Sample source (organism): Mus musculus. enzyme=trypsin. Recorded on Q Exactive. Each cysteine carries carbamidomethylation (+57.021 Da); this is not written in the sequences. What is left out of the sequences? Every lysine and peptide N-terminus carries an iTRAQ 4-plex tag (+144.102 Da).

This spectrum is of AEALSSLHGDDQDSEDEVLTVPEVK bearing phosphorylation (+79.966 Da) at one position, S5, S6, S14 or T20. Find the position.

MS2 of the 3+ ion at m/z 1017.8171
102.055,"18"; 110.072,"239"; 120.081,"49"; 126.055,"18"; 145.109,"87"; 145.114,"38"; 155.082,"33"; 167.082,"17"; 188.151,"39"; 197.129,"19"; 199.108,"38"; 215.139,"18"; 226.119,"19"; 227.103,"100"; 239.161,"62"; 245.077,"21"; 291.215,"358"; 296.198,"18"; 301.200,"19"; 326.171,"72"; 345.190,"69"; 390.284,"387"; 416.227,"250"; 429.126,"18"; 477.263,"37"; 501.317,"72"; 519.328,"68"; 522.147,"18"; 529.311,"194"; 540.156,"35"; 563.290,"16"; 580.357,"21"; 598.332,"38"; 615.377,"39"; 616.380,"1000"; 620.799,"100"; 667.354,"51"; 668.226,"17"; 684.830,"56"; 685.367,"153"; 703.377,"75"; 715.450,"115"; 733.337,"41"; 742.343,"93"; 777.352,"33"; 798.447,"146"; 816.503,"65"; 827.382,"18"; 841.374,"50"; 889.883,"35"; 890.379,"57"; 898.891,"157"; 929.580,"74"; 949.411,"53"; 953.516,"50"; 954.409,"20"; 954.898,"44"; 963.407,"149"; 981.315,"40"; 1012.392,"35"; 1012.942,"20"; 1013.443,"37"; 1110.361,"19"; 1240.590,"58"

The modification is placed on S14, which gives AEALSSLHGDDQDS(+79.97)EDEVLTVPEVK. The modification must be on S14, not on T20, to fit y6 at 816.503, y7 at 929.580 and b17++ at 1012.392. The site that agrees with b11++ at 620.799, b6 at 703.377 and b13++ at 742.343 is S14 and not S6. With the modification on S14 there is a fit to b11++ at 620.799, b6 at 703.377 and b13++ at 742.343; with it on S5 there is not.

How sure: confident
Explained peaks:
102.06	imm E
110.07	imm H
145.11	intact tag
188.15	a1
197.13	int(VP)
199.11	int(PE-CO)
215.14	int(LT)
227.10	int(PE)
245.08	int(ED)
291.22	y1
326.17	int(VPE)
345.19	b2
390.28	y2
416.23	b3
477.26	b8++
501.32	y3-H2O
519.33	y3
529.31	b4
563.29	b10++
598.33	b5-H2O
616.38	y4
620.80	b11++
684.83	b12++
685.37	b6-H2O
703.38	b6
715.45	y5
733.34	b13-H2O++
742.34	b13++
798.45	b7-H2O
816.50	y6
841.37	b15-H3PO4++
898.89	b16-H3PO4++
929.58	y7
953.52	b8
963.41	b17-H3PO4++
1012.39	b17++
1012.94	b18-H3PO4++
1013.44	b18-H3PO4++ isotope
1240.59	b11